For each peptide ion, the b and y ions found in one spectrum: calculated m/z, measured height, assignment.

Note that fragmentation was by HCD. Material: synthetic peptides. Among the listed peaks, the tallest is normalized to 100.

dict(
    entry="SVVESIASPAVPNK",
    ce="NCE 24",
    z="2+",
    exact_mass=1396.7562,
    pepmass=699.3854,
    Mz=[358.208, 783.436, 712.399, 625.367, 983.552, 187.108, 286.176, 1112.595, 896.520, 415.219, 1040.562, 502.251, 773.404, 686.372, 457.277, 615.335, 1211.663, 606.335, 147.113, 261.156, 941.494],
    RelativeIntensity=[100, 42, 26, 22, 17, 16, 12, 11, 9, 8, 8, 6, 6, 5, 4, 4, 4, 3, 2, 2, 2],
    assignment=["y3", "y8", "y7", "y6", "y10", "b2", "b3", "y11", "y9", "b4", "b11", "b5", "b8", "b7", "y4", "b6", "y12", "y12^2+", "y1", "y2", "b10"]
)

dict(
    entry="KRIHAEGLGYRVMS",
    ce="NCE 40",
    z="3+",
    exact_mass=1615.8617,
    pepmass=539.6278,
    Mz=[712.345, 882.450, 268.177, 303.695, 396.727, 535.346, 1011.493, 368.217, 825.429, 641.362, 792.448, 655.323, 106.050, 285.203, 606.383, 1082.530, 492.260, 453.269, 481.780, 237.090, 735.426, 563.312, 398.287, 690.897, 744.891],
    RelativeIntensity=[100, 66, 59, 36, 28, 27, 22, 21, 16, 15, 15, 12, 10, 9, 9, 9, 7, 6, 6, 5, 5, 4, 3, 2, 2],
    assignment=["y6", "y8", "b4^2+", "b5^2+", "b7^2+", "b4", "y9", "b6^2+", "y7", "b11^2+", "b7", "y5", "y1", "b2", "b5", "y10", "y4", "b8^2+", "b9^2+", "y2", "b6", "b10^2+", "b3", "b12^2+", "y13^2+"]
)

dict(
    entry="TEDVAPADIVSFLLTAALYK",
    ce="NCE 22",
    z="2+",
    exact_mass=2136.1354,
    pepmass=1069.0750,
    Mz=[1621.920, 516.230, 811.464, 846.982, 1126.651, 445.193, 1692.957, 1225.719, 346.124, 912.431, 1338.803, 1453.830, 666.382, 779.466, 892.550, 1011.499, 1039.619, 494.297, 231.098, 310.176, 423.260, 565.334, 684.320, 799.347, 954.030, 1524.867, 896.516, 1098.531, 1358.684, 613.283, 1471.768, 1907.052],
    RelativeIntensity=[100, 49, 37, 23, 19, 18, 18, 17, 16, 9, 7, 7, 6, 6, 6, 6, 6, 5, 4, 3, 3, 3, 3, 3, 3, 3, 2, 2, 2, 1, 1, 1],
    assignment=["y15", "b5", "y15^2+", "y16^2+", "y10", "b4", "y16", "y11", "b3", "b9", "y12", "y13", "y6", "y7", "y8", "b10", "y9", "y4", "b2", "y2", "y3", "y5", "b7", "b8", "y18^2+", "y14", "y17^2+", "b11", "b13", "b6", "b14", "y18"]
)

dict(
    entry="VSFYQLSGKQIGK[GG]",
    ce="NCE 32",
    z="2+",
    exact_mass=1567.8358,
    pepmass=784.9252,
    Mz=[831.468, 318.177, 944.552, 261.156, 744.436, 431.261, 334.176, 1235.674, 687.415, 1072.611, 1138.589, 187.108, 1251.673, 559.320, 618.341, 1010.531, 691.875, 735.391, 825.414, 1308.695, 1382.743, 536.809, 882.436, 472.780],
    RelativeIntensity=[100, 77, 69, 54, 44, 25, 19, 19, 16, 16, 16, 12, 12, 9, 5, 4, 3, 3, 3, 3, 3, 2, 2, 1],
    assignment=["y7", "y2", "y8", "y1", "y6", "y3", "b3", "y10", "y5", "y9", "b10", "b2", "b11", "y4", "y10^2+", "b9", "y11^2+", "y12^2+", "b7", "b12", "y11", "y9^2+", "b8", "y8^2+"]
)

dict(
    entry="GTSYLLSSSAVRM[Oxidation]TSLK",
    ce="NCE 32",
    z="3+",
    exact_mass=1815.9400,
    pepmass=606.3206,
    Mz=[648.353, 704.895, 591.811, 829.943, 786.427, 548.295, 147.113, 159.076, 260.197, 1182.615, 504.779, 347.229, 921.519, 1008.551, 1095.583, 246.108, 409.172, 522.256, 595.312, 751.413, 850.482, 1295.699, 448.277],
    RelativeIntensity=[100, 71, 68, 27, 22, 18, 17, 15, 7, 6, 4, 3, 3, 3, 3, 2, 2, 2, 2, 2, 2, 2, 1],
    assignment=["y12^2+", "y13^2+", "y11^2+", "y15^2+", "y14^2+", "y10^2+", "y1", "b2", "y2", "y11", "y9^2+", "y3", "y8", "y9", "y10", "b3", "b4", "b5", "y5", "y6", "y7", "y12", "y4"]
)

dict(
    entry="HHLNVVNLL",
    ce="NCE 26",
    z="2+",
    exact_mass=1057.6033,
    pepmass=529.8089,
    Mz=[407.720, 814.432, 601.320, 700.389, 464.262, 245.186, 350.698, 927.516, 132.102, 301.164, 275.125, 359.229, 502.252, 388.209, 458.297],
    RelativeIntensity=[100, 89, 47, 44, 31, 22, 19, 16, 9, 9, 8, 6, 4, 3, 2],
    assignment=["b7^2+", "b7", "b5", "b6", "b8^2+", "y2", "b6^2+", "b8", "y1", "b5^2+", "b2", "y3", "b4", "b3", "y4"]
)

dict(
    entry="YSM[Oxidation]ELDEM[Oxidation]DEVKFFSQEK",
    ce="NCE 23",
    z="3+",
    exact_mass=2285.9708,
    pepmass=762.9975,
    Mz=[824.364, 945.427, 880.906, 1018.945, 1062.461, 766.851, 251.103, 398.138, 527.181, 640.265, 785.383, 147.113],
    RelativeIntensity=[100, 93, 86, 64, 43, 29, 21, 14, 14, 14, 14, 7],
    assignment=["y13^2+", "y15^2+", "y14^2+", "y16^2+", "y17^2+", "y12^2+", "b2", "b3", "b4", "b5", "y6", "y1"]
)

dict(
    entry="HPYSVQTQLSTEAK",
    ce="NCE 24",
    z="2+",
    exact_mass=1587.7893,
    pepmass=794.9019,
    Mz=[726.372, 1354.685, 235.119, 1191.622, 218.150, 1451.738, 1005.521, 147.113, 776.415, 1371.654, 1442.691, 398.182, 648.356, 347.193, 471.227, 677.846, 1054.532],
    RelativeIntensity=[100, 90, 89, 16, 10, 10, 9, 6, 6, 6, 6, 4, 4, 3, 3, 3, 3],
    assignment=["y13^2+", "y12", "b2", "y11", "y2", "y13", "y9", "y1", "y7", "b12", "b13", "b3", "y6", "y3", "b8^2+", "y12^2+", "b9"]
)

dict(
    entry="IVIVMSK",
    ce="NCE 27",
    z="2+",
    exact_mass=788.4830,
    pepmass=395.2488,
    Mz=[577.338, 213.160, 365.185, 676.406, 234.145, 464.254, 147.113, 289.173, 326.244],
    RelativeIntensity=[100, 45, 40, 32, 23, 23, 5, 2, 2],
    assignment=["y5", "b2", "y3", "y6", "y2", "y4", "y1", "y5^2+", "b3"]
)

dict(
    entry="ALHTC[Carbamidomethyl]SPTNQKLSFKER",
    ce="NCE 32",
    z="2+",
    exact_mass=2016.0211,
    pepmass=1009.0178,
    Mz=[916.957, 322.187, 1347.738, 1594.801, 423.235, 1434.770, 666.357, 1695.848, 175.119, 848.428, 670.298, 779.441, 583.266, 579.325, 907.536, 432.257, 973.499, 1035.595, 1110.500, 797.904, 982.441, 1250.685, 1149.637, 674.373, 1238.595, 1351.679],
    RelativeIntensity=[100, 94, 82, 46, 44, 44, 43, 43, 36, 33, 30, 23, 21, 14, 14, 13, 12, 12, 10, 9, 9, 8, 7, 6, 6, 3],
    assignment=["y15^2+", "b3", "y11", "y13", "b4", "y12", "y5", "y14", "y1", "y14^2+", "b6", "y6", "b5", "y4", "y7", "y3", "y16^2+", "y8", "b10", "y13^2+", "b9", "y10", "y9", "y11^2+", "b11", "b12"]
)